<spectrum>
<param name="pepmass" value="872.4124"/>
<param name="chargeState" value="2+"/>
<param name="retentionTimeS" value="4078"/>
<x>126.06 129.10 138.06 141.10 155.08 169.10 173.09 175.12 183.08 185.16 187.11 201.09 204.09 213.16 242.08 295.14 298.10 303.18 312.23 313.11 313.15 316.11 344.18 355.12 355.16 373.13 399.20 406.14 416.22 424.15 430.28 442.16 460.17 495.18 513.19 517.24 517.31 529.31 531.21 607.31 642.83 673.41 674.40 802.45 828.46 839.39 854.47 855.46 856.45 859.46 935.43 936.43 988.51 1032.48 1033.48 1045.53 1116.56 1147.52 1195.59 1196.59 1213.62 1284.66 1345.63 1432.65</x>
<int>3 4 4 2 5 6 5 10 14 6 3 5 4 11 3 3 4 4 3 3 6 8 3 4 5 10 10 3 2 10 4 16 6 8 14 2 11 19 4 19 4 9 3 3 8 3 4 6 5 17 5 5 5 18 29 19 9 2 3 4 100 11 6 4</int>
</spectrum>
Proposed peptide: [+42.0106]-SADGSAPAGEGEGVTLQR (confidence 99%)
Modified residues: acetylation on the N-terminus
Chemical formula: C70H114N22O30
Mass error: +1.8 ppm
Order not fixed by the main ion series: S1-A2, G13-V14, T15-L16
Ion assignments: {"internal AP-CO": 141.10, "internal AP": 169.10, "a2+": 173.09, "y1+": 175.12, "b2-H2O+": 183.08, "b2+": 201.09, "b3-H2O+": 298.10, "y2+": 303.18, "internal GSAP": 313.15, "b3+": 316.11, "b4-H2O+": 355.12, "internal PAGE": 355.16, "b4+": 373.13, "b5-H2O+": 442.16, "b5+": 460.17, "b6-H2O+": 513.19, "y4+": 517.31, "b6+": 531.21, "y12++": 607.31, "y13++": 642.83, "y6+": 673.41, "y7+": 802.45, "y8+": 859.46, "y9+": 988.51, "y10+": 1045.53, "y11+": 1116.56, "y12-H2O+": 1195.59, "y12-NH3+": 1196.59, "y12+": 1213.62, "y13+": 1284.66}

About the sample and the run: The sample was prepared from Homo sapiens. The sample: strain: OVISE; material: cultured cells; genotype: ARID1A mutant with tet-inducible wild-type ARID1A; treatment: vehicle (DMSO); time: 96 h; medium: RPMI 1640 with 10% fetal calf serum. Protease for the digest: trypsin. Fragmentation technique: HCD.